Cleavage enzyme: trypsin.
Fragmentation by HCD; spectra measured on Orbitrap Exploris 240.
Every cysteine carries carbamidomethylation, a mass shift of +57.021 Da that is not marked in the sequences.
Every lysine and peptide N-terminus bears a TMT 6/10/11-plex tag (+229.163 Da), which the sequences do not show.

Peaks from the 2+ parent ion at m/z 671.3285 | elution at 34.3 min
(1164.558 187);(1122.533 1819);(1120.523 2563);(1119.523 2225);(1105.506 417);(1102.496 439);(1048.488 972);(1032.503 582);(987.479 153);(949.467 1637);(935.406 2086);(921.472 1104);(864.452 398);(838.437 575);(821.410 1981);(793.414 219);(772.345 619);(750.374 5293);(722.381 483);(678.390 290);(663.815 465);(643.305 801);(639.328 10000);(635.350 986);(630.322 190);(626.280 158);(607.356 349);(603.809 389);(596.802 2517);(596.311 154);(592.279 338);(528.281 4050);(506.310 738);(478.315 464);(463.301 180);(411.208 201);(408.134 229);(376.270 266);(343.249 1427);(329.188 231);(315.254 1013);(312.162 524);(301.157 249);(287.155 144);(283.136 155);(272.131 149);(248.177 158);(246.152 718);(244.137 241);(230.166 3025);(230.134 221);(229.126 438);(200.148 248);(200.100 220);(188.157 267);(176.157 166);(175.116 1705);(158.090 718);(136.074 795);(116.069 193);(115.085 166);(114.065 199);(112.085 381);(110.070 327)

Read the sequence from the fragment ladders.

Neutral precursor mass: 1340.642 Da, from m/z 671.3285 at charge 2+.

y ladder (C-terminus first), start = water + proton (19.018):
y1 175.116: +156.098 = R
y2 246.152: +71.036 = A
y? 592.279: +346.127 = possibly C(+57.02) + W
Beyond the last y ion, up to the whole peptide (MH+): 749.37 = an unassigned stretch

b ions read from the N-terminal end; the starting point is a proton (1.007):
b1 343.249: +342.242 = L/I with the terminal +229.16
b2 506.310: +163.061 = Y
b3 635.350: +129.040 = E
b4 750.374: +115.024 = D
b5 821.410: +71.036 = A
b6 949.467: +128.057 = Q
Taking water and the last b ion from MH+ leaves 374.17 = an unassigned stretch

The complement of y 246.152 lies 147.04 from b 949.467: M(+15.99)

The assignment is LYEDAQM[+15.9949]AR, and calculation gives its mass as 1340.660 Da. The mass differences alone cannot distinguish L from I.

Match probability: 0.99
Labelled peaks:
precursor-CH4SO++	639.328
b4+	750.374
y5-CH4SO+	528.281
intact tag	230.166
y8-CH4SO+	935.406
b5+	821.410
y1+	175.116
b6+	949.467
b1+	343.249
a6+	921.472
a1+	315.254
b3+	635.350
y6-CH4SO+	643.305
Y immonium	136.074
b2+	506.310
y1-NH3+	158.090
y2+	246.152
y7-CH4SO+	772.345
b7-CH4SO+	1032.503
a4+	722.381
a2+	478.315
y2-NH3+	229.126
R-NH3 immonium	112.085
a3+	607.356
y5+	592.279
y3-CH4SO+	329.188
int(YED)	408.134
a5+	793.414